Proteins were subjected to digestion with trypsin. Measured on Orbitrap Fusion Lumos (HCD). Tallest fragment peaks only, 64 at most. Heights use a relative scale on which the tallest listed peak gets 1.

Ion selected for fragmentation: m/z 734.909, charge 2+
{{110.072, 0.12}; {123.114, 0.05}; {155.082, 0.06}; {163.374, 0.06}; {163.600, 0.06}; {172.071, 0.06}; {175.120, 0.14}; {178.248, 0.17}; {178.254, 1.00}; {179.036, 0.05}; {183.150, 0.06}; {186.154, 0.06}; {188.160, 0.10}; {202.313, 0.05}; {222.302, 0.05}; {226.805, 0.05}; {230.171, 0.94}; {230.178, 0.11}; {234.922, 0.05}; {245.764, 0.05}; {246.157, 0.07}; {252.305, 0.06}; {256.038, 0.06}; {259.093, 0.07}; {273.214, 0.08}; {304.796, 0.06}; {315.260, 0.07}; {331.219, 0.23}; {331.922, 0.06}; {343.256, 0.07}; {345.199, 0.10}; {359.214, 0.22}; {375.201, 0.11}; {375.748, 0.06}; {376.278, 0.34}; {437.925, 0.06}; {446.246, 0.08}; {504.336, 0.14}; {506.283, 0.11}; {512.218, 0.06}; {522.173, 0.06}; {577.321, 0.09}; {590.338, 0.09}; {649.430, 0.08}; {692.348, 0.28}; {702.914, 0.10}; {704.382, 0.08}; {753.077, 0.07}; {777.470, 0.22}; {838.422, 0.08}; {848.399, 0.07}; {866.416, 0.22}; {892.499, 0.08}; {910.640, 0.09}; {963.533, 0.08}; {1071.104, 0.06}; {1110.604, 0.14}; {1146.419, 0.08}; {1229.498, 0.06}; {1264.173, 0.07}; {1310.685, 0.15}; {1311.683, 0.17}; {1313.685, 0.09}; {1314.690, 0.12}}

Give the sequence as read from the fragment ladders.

The uncharged mass of the precursor at m/z 734.909 (2+) is 1467.803 Da.

y ions in order from the C-terminus, measured from water plus a proton (19.018):
y1 376.278: +357.260 = K(+229.16)
y2 504.336: +128.058 = Q
y 777.470: +273.134 = possibly C(+57.02) + L/I (order not shown)
y 892.499: +115.029 = D
y 963.533: +71.034 = A
y 1110.604: +147.071 = F
From: last y ion; to: whole peptide (MH+); difference: 358.21 = E with the terminal +229.16

b ladder, starting at 1.007 for a proton, read from the N-terminus:
b1 359.214: +358.207 = E with the terminal +229.16
b2 506.283: +147.069 = F
b3 577.321: +71.038 = A
b4 692.348: +115.027 = D
b6 866.416: +174.068 = tentatively S + S
MH+ - H2O - last b ion: 584.38 = a stretch that the mass alone does not identify

From b 866.416, y 504.336 and the neutral mass: 99.07 = V

Combined: (tmt)-EFAD[gap 174.068]VQK(tmt). These steps give only the mass of each gap.

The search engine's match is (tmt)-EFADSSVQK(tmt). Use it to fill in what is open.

Gap 174.068 -> SS (174.064)
Calculated mass 1467.798 Da; observed 1467.803 Da.

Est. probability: 0.99
Marked peaks:
tag ion 230.171
a1+ 331.219
b1+ 359.214
y1+ 376.278
y2+ 504.336
b2+ 506.283
b3+ 577.321
b4+ 692.348
y5+ 777.470
a6+ 838.422
b6-H2O+ 848.399
b6+ 866.416
y6+ 892.499
y7+ 963.533
y8+ 1110.604